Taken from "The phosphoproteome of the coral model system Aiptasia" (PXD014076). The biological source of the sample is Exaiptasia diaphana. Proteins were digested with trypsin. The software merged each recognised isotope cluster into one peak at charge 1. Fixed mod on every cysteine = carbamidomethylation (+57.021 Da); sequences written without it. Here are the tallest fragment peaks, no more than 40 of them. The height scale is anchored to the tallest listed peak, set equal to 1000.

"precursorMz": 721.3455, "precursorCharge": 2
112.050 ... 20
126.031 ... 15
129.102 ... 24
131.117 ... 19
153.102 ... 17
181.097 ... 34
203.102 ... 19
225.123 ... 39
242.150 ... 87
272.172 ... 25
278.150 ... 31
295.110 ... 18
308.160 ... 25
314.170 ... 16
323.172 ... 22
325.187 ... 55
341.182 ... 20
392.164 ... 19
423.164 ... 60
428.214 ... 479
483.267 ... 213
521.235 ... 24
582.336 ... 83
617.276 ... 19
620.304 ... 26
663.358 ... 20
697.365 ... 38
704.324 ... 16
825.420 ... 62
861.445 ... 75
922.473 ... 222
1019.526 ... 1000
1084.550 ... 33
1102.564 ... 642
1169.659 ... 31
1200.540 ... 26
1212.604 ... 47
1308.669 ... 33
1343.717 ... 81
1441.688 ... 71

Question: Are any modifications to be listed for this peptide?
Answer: Yes, the peptide is modified: phosphorylation on T3.

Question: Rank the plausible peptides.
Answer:
1. IQT[Phospho]PPQDVPNPR 99%

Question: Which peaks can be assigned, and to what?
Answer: y2 272.172; y4 483.267; y5 582.336; y6 697.365; y7 825.420; y8 922.473; y9 1019.526; y10 1200.540; b2 242.150; b3 423.164; y10-H3PO4 1102.564; b2-NH3 225.123; b3-H3PO4 325.187; b8-H3PO4 861.445; parent 1441.688; int(PPQ) 323.172

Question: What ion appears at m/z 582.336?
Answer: The peak at m/z 582.336 belongs to y5, i.e. the last 5 residues (VPNPR), charge 1+.

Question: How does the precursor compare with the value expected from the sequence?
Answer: The calculated m/z is 721.3454, so the error is +0.1 ppm.